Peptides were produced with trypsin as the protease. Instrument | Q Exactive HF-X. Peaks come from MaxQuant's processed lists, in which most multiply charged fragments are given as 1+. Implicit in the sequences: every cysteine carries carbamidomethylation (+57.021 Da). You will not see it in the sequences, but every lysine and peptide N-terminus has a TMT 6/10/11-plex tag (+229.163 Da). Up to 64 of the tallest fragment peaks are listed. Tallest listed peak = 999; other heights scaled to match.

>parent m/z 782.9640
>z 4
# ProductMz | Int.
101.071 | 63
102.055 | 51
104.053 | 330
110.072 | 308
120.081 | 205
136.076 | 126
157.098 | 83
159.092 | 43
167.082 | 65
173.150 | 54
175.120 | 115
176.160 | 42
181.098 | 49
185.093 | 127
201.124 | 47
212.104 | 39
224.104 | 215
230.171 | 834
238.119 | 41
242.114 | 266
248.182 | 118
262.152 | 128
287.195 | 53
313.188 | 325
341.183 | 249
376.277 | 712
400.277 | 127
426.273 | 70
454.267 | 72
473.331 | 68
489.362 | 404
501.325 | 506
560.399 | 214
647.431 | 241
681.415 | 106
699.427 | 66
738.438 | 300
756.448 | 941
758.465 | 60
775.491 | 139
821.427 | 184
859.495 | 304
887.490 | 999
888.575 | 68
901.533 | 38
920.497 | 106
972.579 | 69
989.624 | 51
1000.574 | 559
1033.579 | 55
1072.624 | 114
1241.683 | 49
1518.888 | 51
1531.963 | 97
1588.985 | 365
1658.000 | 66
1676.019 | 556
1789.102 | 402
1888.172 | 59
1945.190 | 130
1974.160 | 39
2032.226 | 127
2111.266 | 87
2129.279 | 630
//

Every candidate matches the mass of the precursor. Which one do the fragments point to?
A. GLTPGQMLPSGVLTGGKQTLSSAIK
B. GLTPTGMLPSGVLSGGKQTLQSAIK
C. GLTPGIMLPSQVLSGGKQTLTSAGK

B, that is, GLTPTGMLPSGVLSGGKQTLQSAIK. For the b and y ions, the match counts are 7 for A, 23 for B and 4 for C.

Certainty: 99%
Peak identities: 101.07 is Q immonium, 104.05 is M immonium, 157.10 is internal-GV, 167.08 is internal-PS-H2O, 185.09 is internal-PS, 201.12 is internal-LS, 224.10 is internal-PSG-H2O, 230.17 is tag ion, 242.11 is internal-PSG, 287.20 is b1, 341.18 is internal-PSGV, 376.28 is y1, 400.28 is b2, 454.27 is internal-PSGVL, 473.33 is a3, 489.36 is y2, 501.33 is b3, 560.40 is y3, 647.43 is y4, 681.42 is b5-H2O, 699.43 is b5, 738.44 is b6-H2O, 756.45 is b6, 758.47 is y5-NH3, 775.49 is y5, 859.50 is a7, 887.49 is b7, 888.58 is y6, 972.58 is a8, 989.62 is y7, 1000.57 is b8, 1241.68 is b11, 1531.96 is y10, 1588.99 is y11, 1658.00 is y12-H2O, 1676.02 is y12, 1789.10 is y13, 1888.17 is y14, 1945.19 is y15, 2032.23 is y16, 2111.27 is y17-H2O, 2129.28 is y17